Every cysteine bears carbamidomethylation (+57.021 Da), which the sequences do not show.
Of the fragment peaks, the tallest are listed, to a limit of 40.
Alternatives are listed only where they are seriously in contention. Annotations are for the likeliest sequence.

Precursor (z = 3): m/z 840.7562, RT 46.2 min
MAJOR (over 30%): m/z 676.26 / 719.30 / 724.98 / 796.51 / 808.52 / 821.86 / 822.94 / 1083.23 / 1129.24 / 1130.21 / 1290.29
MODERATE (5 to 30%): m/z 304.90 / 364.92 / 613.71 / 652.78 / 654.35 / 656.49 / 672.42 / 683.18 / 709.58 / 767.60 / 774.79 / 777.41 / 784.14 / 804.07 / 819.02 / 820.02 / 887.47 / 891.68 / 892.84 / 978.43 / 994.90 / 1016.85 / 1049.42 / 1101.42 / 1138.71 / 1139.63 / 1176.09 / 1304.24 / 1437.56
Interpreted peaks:
y(10) 1083.23
y(12) 2+ 672.42
b(10) 1176.09
b(11) 1290.29
b(12) 1437.56
b(12) 2+ 719.30
b(13) 2+ 767.60
b(20) 2+ 1138.71
b(7)-NH3 804.07
Putative peptide: ATIQEDYLLENFPDAEIQSVPK
Reliability: low, 60%
Close rivals: none in contention
Observed mass: 2519.247 Da

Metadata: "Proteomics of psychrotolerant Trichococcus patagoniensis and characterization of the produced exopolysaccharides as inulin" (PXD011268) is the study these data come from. This one is from Trichococcus patagoniensis. Experimental condition: strain: DSM 18806T; material: cells; treatment: growth at 30 °C; extract: French press lysate, in-gel tryptic digest; fraction: gel slice c. Digestion: trypsin. Which instrument and fragmentation? LTQ Orbitrap and CID. Fragment tolerance: 0.5 m/z.